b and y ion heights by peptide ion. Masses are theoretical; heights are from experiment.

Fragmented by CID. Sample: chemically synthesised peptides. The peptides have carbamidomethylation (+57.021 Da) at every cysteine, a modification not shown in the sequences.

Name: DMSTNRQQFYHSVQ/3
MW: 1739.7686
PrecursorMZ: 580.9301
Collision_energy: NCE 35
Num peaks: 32
246.145 1 y2
247.075 9 b2
317.153 1 y5^2
333.177 1 y3
334.107 2 b3
353.153 1 b6^2
390.687 1 y6^2
417.182 8 b7^2
435.154 1 b4
454.717 1 y7^2
470.236 2 y4
518.746 1 y8^2
549.197 2 b5
554.746 3 b9^2
596.797 1 y9^2
633.299 5 y5
636.277 1 b10^2
653.818 10 y10^2
704.342 20 y11^2
704.807 20 b11^2
705.298 6 b6
747.858 71 y12^2
748.323 100 b12^2
780.367 14 y6
797.857 57 b13^2
813.378 1 y13^2
833.357 1 b7
908.426 4 y7
961.416 1 b8
1036.485 1 y8
1108.484 1 b9
1271.547 1 b10

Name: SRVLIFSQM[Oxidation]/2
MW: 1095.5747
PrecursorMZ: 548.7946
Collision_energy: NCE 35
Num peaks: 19
166.053 7 y1
244.140 3 b2
285.192 1 b5^2
294.112 6 y2
343.209 3 b3
358.726 1 b6^2
381.144 40 y3
402.242 1 b7^2
456.293 26 b4
466.272 2 b8^2
505.279 1 y8^2
528.212 83 y4
569.377 100 b5
641.296 20 y5
716.445 57 b6
754.380 3 y6
803.477 13 b7
853.449 5 y7
931.536 25 b8

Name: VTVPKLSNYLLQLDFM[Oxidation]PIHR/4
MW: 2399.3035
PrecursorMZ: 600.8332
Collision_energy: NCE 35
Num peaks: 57
175.119 1 y1
201.123 8 b2
213.135 1 y3^2
223.788 1 y5^3
263.173 1 b5^2
272.811 1 y6^3
300.192 3 b3
311.153 1 y7^3
312.178 2 y2
335.179 2 y5^2
363.231 1 b7^2
397.245 2 b4
408.713 6 y6^2
420.253 2 b8^2
425.262 2 y3
429.229 5 y10^3
466.226 5 y7^2
466.924 7 y11^3
501.785 6 b9^2
521.278 4 y12^3
522.315 18 y4
522.768 18 y8^2
525.340 5 b5
558.327 10 b10^2
559.292 5 y13^3
586.798 18 y9^2
614.869 4 b11^2
638.424 2 b6
643.340 22 y10^2
668.696 7 y16^3
669.350 2 y5
678.898 3 b12^2
699.882 23 y11^2
701.047 100 y17^3
725.456 2 b7
735.440 7 b13^2
742.738 3 b19^3
781.413 7 y12^2
792.953 4 b14^2
816.419 9 y6
838.435 2 y13^2
839.499 4 b8
866.488 1 b15^2
881.951 1 y14^2
931.445 3 y7
938.493 1 y15^2
988.532 1 b17^2
1002.540 7 y16^2
1002.562 7 b9
1044.530 1 y8
1045.074 1 b18^2
1100.601 1 y18^2
1113.603 1 b19^2
1115.646 3 b10
1228.730 1 b11
1285.672 1 y10
1356.789 1 b12

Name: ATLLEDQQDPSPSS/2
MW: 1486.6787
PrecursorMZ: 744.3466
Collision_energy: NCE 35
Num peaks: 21
286.176 4 b3
290.135 35 y3
377.167 4 y4
399.260 10 b4
474.219 38 y5
528.303 44 b5
589.246 57 y6
643.330 19 b6
717.305 19 y7
771.388 10 b7
845.364 22 y8
899.447 59 b8
960.391 100 y9
1014.474 60 b9
1089.433 26 y10
1111.527 3 b10
1198.559 69 b11
1202.517 14 y11
1295.611 1 b12
1315.601 1 y12
1382.643 1 b13